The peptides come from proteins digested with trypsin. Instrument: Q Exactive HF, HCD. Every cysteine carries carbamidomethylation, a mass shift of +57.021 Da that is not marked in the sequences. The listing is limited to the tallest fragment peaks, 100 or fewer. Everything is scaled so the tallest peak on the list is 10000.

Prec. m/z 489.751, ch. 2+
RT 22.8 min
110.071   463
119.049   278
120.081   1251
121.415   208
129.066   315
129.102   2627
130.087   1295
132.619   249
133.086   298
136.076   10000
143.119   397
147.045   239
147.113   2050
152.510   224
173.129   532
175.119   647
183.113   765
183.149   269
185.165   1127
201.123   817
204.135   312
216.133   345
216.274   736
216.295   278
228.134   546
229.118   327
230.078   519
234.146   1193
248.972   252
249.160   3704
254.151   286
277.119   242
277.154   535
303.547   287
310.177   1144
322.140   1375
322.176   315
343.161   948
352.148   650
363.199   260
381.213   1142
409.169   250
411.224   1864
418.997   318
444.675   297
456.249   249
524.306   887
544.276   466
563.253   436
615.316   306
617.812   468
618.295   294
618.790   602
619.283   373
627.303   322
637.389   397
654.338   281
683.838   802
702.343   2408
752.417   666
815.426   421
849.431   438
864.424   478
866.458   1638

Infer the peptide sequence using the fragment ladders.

Converting the precursor at m/z 489.751 (2+) to neutral mass gives 977.487 Da.

y series read C-terminus first; origin at water plus a proton (19.018):
y1 147.113: +128.095 = K
y2 234.146: +87.033 = S
y3 381.213: +147.067 = F
y4 544.276: +163.063 = Y
y5 615.316: +71.040 = A
y6 702.343: +87.027 = S
y7 815.426: +113.083 = L/I
End of the y ladder to MH+: 163.07 = Y

YLSAYFSK matches; calculated mass 977.486 Da. Telling L from I takes more than these masses.

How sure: near certain, 99%
Annotated peaks: 147.113 -> y1, 234.146 -> y2, 381.213 -> y3, 544.276 -> y4, 615.316 -> y5, 702.343 -> y6, 815.426 -> y7, 277.154 -> b2, 129.102 -> y1-H2O, 130.087 -> y1-NH3, 216.133 -> y2-H2O, 363.199 -> y3-H2O, 343.161 -> y6-NH3++, 249.160 -> a2, 173.129 -> int LS-CO, 183.113 -> int LS-H2O, 201.123 -> int LS, 322.140 -> int SAY, 120.081 -> imm. F, 136.076 -> imm. Y